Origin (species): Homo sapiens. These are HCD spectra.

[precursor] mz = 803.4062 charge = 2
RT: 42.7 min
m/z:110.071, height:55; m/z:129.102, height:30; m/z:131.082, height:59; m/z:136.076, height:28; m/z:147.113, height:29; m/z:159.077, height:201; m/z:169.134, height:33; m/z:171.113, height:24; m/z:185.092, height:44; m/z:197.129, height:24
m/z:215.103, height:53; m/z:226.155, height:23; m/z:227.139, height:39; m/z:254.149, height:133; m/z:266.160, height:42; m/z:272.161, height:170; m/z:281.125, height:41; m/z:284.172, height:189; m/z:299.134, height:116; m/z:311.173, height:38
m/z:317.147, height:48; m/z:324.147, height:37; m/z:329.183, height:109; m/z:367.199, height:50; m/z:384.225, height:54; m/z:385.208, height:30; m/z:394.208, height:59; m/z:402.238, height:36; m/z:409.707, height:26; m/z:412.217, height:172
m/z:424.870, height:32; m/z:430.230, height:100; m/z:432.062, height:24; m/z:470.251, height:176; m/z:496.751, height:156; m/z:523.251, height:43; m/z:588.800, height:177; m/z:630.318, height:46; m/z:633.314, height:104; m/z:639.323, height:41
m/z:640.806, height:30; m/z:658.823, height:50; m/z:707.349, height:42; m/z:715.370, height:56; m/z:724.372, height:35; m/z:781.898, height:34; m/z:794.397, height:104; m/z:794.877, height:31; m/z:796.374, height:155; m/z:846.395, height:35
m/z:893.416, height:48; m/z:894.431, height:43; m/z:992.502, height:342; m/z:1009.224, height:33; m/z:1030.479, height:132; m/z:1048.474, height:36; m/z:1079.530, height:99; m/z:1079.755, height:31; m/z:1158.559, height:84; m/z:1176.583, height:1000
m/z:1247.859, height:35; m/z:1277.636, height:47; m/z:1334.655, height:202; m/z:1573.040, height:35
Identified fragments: 147.113 = y1 +K; 284.172 = y2 +H; 470.251 = y3 +W; 633.314 = y4 +Y; 796.374 = y5 +Y; 992.502 = y7 +PV; 496.751 = y7²⁺; 1079.530 = y8 +S; 1176.583 = y9 +P; 588.800 = y9²⁺; 1277.636 = y10 +T; 639.323 = y10²⁺; 1334.655 = y11 +G; 724.372 = y12²⁺ +L; 159.077 = b2 +SA; 272.161 = b3 +L; 329.183 = b4 +G; 430.230 = b5 +T; 129.102 = y1-H2O; 266.160 = y2-H2O; 630.318 = y10-H2O²⁺; 658.823 = y11-H2O²⁺; 715.370 = y12-H2O²⁺; 254.149 = b3-H2O; 311.173 = b4-H2O; 412.217 = b5-H2O; 131.082 = a2; 402.238 = a5; 794.397 = p-H2O²⁺; 169.134 = PV-CO internal; 171.113 = LG internal; 185.092 = PS internal; 197.129 = PV internal; 324.147 = WH internal; 846.395 = PVYYWH internal; 110.071 = H immonium; 136.076 = Y immonium
Peptide: SALGTPSPVYYWHK
Confidence: 0.99
Monoisotopic mass: 1604.7987 Da
Precursor error: -0.5 ppm
Cleavages seen: 11 of 13
Organism: Homo sapiens
Neutral mass: 1604.798 Da
Residues the ladder does not order: S1-A2, P8-V9